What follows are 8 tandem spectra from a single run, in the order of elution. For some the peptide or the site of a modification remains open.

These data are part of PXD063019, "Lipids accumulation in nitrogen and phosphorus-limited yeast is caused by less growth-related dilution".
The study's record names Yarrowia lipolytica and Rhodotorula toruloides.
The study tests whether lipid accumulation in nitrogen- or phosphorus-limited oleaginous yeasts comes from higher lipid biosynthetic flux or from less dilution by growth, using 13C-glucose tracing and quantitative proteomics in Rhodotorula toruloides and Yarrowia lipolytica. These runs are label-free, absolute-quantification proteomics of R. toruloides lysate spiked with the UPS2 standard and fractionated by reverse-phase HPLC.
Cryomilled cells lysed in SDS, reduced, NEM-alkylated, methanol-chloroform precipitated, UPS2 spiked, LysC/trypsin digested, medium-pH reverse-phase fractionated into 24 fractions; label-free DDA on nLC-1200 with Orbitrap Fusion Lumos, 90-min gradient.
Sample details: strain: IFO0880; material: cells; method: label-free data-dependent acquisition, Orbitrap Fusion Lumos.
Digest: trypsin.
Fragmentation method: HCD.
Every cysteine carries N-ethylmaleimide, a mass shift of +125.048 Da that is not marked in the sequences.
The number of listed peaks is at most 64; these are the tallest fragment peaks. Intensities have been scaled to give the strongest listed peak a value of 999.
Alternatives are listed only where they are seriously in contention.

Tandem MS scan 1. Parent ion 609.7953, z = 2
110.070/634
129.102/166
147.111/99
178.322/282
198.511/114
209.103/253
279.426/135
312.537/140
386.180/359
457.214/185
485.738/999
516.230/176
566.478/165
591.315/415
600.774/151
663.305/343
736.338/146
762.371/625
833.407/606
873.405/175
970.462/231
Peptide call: TFHAVSDASGAR
Reliability: very likely
Also possible: none in contention
Peaks accounted for:
* 110.070 = immonium H
* 209.103 = HA internal
* 386.180 = b3
* 457.214 = b4
* 485.738 = y10^2+
* 663.305 = y7
* 762.371 = y8
* 833.407 = y9
* 970.462 = y10

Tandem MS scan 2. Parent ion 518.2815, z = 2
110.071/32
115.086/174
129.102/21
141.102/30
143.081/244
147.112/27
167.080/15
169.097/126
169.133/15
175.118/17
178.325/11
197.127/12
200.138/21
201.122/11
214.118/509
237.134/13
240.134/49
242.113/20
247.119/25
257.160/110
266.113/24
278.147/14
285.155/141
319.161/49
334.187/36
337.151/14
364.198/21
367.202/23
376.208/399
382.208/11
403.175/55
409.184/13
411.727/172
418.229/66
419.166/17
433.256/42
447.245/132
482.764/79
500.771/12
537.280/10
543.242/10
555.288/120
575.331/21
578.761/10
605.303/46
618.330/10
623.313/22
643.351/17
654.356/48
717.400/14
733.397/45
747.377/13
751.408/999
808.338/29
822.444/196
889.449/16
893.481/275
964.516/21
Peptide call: AAAAPVHVGDK
Reliability: near certain
Also possible: none in contention
Peaks accounted for:
* 110.071 = immonium H
* 115.086 = a2
* 129.102 = y1-H2O
* 141.102 = AP-CO internal
* 143.081 = b2
* 147.112 = y1
* 169.097 = AP internal
* 169.133 = PV-CO internal
* 197.127 = PV internal
* 214.118 = b3
* 237.134 = VH internal
* 240.134 = AAP internal
* 257.160 = a4
* 278.147 = y5^2+
* 285.155 = b4
* 319.161 = y3
* 334.187 = PVH internal
* 364.198 = b5-H2O
* 367.202 = y7-H2O^2+
* 376.208 = y7^2+
* 382.208 = b5
* 409.184 = HVGD internal
* 411.727 = y8^2+
* 418.229 = y4
* 433.256 = PVHV internal
* 447.245 = y9^2+
* 482.764 = y10^2+
* 537.280 = y5-H2O
* 555.288 = y5
* 605.303 = PVHVGD internal
* 618.330 = b7
* 654.356 = y6
* 717.400 = b8
* 733.397 = y7-H2O
* 751.408 = y7
* 822.444 = y8
* 889.449 = b10
* 893.481 = y9
* 964.516 = y10

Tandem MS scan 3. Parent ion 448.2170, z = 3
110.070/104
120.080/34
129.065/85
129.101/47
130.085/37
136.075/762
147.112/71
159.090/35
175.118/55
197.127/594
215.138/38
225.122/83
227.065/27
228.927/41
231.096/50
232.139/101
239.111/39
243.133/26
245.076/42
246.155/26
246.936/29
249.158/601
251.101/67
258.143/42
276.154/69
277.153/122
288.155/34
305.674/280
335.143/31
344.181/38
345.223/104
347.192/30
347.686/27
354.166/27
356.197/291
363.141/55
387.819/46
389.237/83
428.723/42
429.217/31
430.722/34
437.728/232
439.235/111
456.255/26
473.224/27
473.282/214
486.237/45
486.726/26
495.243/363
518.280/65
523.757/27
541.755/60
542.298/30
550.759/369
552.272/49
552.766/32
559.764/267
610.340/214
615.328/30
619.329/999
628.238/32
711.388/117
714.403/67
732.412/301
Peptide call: [-18.0106]-EIEDYTHQIGR
Reliability: toss-up
Also possible: none in contention
Peaks accounted for:
* 110.070 = immonium H
* 136.075 = immonium Y
* 175.118 = y1
* 197.127 = a2
* 215.138 = IE-CO internal
* 225.122 = b2
* 227.065 = ED-H2O internal
* 232.139 = y2
* 239.111 = TH internal
* 243.133 = IE internal
* 245.076 = ED internal
* 305.674 = y5^2+
* 345.223 = y3
* 347.192 = y6-H2O^2+
* 347.686 = y6-NH3^2+
* 354.166 = b3
* 356.197 = y6^2+
* 428.723 = y7-H2O^2+
* 429.217 = y7-NH3^2+
* 437.728 = y7^2+
* 456.255 = y4-NH3
* 473.282 = y4
* 486.237 = y8-H2O^2+
* 486.726 = y8-NH3^2+
* 495.243 = y8^2+
* 550.759 = y9-H2O^2+
* 559.764 = y9^2+
* 610.340 = y5
* 711.388 = y6

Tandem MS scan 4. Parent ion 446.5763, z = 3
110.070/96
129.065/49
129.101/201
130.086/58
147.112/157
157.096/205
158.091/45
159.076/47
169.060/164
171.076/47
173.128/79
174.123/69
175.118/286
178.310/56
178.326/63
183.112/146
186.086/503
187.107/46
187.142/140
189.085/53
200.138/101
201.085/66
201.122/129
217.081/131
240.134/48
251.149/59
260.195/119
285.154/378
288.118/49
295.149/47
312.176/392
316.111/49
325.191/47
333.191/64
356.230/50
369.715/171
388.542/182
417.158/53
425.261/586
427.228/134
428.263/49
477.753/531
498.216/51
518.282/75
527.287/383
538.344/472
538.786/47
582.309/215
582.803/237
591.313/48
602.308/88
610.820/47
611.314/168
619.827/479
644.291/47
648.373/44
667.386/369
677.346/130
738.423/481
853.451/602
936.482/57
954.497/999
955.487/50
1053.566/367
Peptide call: VGQVTDAQ[+0.9840]IIHR
Reliability: near certain
Also possible: none in contention
Peaks accounted for:
* 110.070 = immonium H
* 129.101 = a2
* 157.096 = b2
* 158.091 = y1-NH3
* 173.128 = VT-CO internal
* 175.118 = y1
* 183.112 = VT-H2O internal
* 186.086 = GQ internal
* 189.085 = TD-CO internal
* 201.085 = AQ[+0.9840] internal
* 201.122 = VT internal
* 217.081 = TD internal
* 251.149 = IH internal
* 285.154 = b3
* 288.118 = TDA internal
* 295.149 = y2-NH3
* 312.176 = y2
* 316.111 = DAQ[+0.9840] internal
* 369.715 = y6^2+
* 417.158 = TDAQ[+0.9840] internal
* 425.261 = y3
* 427.228 = y7^2+
* 477.753 = y8^2+
* 518.282 = y9-H2O^2+
* 527.287 = y9^2+
* 538.344 = y4
* 582.309 = b11^2+
* 582.803 = y10-NH3^2+
* 591.313 = y10^2+
* 610.820 = y11-H2O^2+
* 611.314 = y11-NH3^2+
* 619.827 = y11^2+
* 667.386 = y5
* 738.423 = y6
* 853.451 = y7
* 936.482 = y8-H2O
* 954.497 = y8
* 1053.566 = y9

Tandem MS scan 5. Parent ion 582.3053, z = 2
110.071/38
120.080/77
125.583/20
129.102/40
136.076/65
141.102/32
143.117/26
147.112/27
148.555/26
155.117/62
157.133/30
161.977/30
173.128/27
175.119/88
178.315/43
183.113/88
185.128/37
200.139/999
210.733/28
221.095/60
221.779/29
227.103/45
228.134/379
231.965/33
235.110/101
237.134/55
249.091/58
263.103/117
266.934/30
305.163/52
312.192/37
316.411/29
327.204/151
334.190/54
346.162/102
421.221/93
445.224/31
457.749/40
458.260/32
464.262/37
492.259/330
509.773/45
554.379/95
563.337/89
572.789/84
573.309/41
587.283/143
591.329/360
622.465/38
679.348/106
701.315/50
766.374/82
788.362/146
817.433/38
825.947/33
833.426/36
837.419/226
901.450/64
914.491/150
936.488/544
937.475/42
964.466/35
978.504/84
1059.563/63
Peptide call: NIVASPHVPET
Reliability: near certain
Also possible: none in contention
Peaks accounted for:
* 110.071 = immonium H
* 200.139 = a2
* 227.103 = PE internal
* 228.134 = b2
* 237.134 = HV internal
* 327.204 = b3
* 334.190 = PHV internal
* 346.162 = y3
* 421.221 = SPHV internal
* 445.224 = y4
* 458.260 = b9^2+
* 573.309 = parent-H2O^2+
* 679.348 = y6
* 766.374 = y7
* 837.419 = y8
* 936.488 = y9

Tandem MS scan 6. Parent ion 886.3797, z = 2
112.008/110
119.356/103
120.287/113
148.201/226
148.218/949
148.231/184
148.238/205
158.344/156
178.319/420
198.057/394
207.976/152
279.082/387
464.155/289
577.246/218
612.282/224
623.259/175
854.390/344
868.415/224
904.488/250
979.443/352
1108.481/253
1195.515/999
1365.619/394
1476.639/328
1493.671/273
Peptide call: MM[+15.9949]QGISESMEQDIEK
Reliability: toss-up
Also possible: M[+15.9949]MQGISESMEQDIEK [long shot]
Peaks accounted for under the best match:
* 279.082 = b2
* 464.155 = b4
* 577.246 = b5
* 979.443 = y8
* 1108.481 = y9
* 1195.515 = y10
* 1365.619 = y12
* 1476.639 = y13-NH3
* 1493.671 = y13

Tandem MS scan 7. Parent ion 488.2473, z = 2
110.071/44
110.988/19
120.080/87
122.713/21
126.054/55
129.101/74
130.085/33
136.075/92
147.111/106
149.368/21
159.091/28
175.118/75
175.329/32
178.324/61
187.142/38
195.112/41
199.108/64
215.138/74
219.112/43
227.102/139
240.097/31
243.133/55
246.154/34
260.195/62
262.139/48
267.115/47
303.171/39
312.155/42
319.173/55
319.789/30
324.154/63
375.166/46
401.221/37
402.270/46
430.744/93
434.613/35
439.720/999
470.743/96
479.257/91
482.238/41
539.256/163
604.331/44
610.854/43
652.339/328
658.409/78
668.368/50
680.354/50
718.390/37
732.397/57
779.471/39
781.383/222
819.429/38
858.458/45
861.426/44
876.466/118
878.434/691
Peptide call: PPELGYGSR
Reliability: near certain
Also possible: none in contention
Peaks accounted for:
* 136.075 = immonium Y
* 175.118 = y1
* 195.112 = b2
* 199.108 = PE-CO internal
* 215.138 = EL-CO internal
* 227.102 = PE internal
* 243.133 = EL internal
* 319.173 = y3
* 324.154 = b3
* 439.720 = y8^2+
* 482.238 = y4
* 539.256 = y5
* 652.339 = y6
* 781.383 = y7
* 878.434 = y8

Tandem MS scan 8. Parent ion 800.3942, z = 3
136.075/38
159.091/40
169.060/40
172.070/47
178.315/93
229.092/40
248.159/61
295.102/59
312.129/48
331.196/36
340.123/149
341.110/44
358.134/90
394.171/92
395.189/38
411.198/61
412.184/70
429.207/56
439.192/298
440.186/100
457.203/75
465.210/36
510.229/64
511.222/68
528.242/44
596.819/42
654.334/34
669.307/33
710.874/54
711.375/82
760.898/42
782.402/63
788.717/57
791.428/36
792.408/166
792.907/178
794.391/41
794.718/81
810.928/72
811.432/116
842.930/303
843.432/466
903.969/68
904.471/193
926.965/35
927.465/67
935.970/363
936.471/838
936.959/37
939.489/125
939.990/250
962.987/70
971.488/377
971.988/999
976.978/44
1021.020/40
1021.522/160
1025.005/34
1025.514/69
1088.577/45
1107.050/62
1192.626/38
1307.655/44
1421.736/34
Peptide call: EGGNVAWTYLDSTGRPTVVM[+15.9949]TK via the M+1 peak
Reliability: near certain
Also possible: none in contention
Peaks accounted for:
* 136.075 = immonium Y
* 159.091 = immonium W
* 169.060 = b2-H2O
* 229.092 = GGN internal
* 248.159 = y2
* 331.196 = y3-CH4SO
* 340.123 = b4-H2O
* 341.110 = b4-NH3
* 358.134 = b4
* 395.189 = y3
* 429.207 = a5
* 439.192 = b5-H2O
* 457.203 = b5
* 510.229 = b6-H2O
* 528.242 = b6
* 596.819 = y11^2+
* 654.334 = y12^2+
* 710.874 = y13^2+
* 711.375 = y13^2+ 13C
* 791.428 = y7
* 792.408 = y14^2+
* 792.907 = y14^2+ 13C
* 794.391 = parent-NH3^3+
* 810.928 = y15-CH4SO^2+
* 811.432 = y15-CH4SO^2+ 13C
* 842.930 = y15^2+
* 843.432 = y15^2+ 13C
* 903.969 = y16-CH4SO^2+
* 904.471 = y16-CH4SO^2+ 13C
* 926.965 = y16-H2O^2+
* 927.465 = y16-NH3^2+
* 935.970 = y16^2+
* 936.471 = y16^2+ 13C
* 939.489 = y17-CH4SO^2+
* 939.990 = y17-CH4SO^2+ 13C
* 971.488 = y17^2+
* 971.988 = y17^2+ 13C
* 1021.020 = y18^2+
* 1021.522 = y18^2+ 13C
* 1088.577 = y10-NH3
* 1192.626 = y11
* 1307.655 = y12